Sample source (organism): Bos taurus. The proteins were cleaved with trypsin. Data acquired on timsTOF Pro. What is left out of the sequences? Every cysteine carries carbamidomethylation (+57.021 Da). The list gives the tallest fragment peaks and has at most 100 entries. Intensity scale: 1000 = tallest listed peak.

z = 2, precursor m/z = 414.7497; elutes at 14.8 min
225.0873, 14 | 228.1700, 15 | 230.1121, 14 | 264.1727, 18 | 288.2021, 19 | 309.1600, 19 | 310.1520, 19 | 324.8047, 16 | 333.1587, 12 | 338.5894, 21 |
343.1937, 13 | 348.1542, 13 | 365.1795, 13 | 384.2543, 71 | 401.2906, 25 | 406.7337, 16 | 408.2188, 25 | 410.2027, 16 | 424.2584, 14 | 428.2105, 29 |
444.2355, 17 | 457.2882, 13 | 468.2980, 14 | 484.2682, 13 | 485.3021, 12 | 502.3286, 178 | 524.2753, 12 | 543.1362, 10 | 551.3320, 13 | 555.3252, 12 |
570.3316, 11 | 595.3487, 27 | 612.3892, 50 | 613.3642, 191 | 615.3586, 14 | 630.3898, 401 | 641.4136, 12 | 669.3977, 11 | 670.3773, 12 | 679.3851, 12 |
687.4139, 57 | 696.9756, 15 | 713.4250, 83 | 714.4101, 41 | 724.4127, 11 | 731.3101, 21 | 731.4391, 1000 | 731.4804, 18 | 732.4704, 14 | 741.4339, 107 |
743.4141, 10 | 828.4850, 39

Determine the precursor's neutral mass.
Taking the proton mass 1.00728 off the m/z and then multiplying by 2 gives 827.485 Da.

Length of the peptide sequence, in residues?
7 residues in total.

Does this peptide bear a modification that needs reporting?
No modification to report.

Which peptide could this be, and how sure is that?
PTQTLLR
Conf.: secure
Other possibilities: none found

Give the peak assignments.
288.2021 y2
401.2906 y3
502.3286 y4
630.3898 y5
731.4391 y6
428.2105 b4
384.2543 y3-NH3
485.3021 y4-NH3
612.3892 y5-H2O
613.3642 y5-NH3
713.4250 y6-H2O
714.4101 y6-NH3
309.1600 b3-H2O
410.2027 b4-H2O
524.2753 b5-NH3
828.4850 p
230.1121 internal TQ
343.1937 internal QTL

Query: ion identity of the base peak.
For m/z 731.4391, the assignment is y6: the last 6 residues (TQTLLR), charge 1+.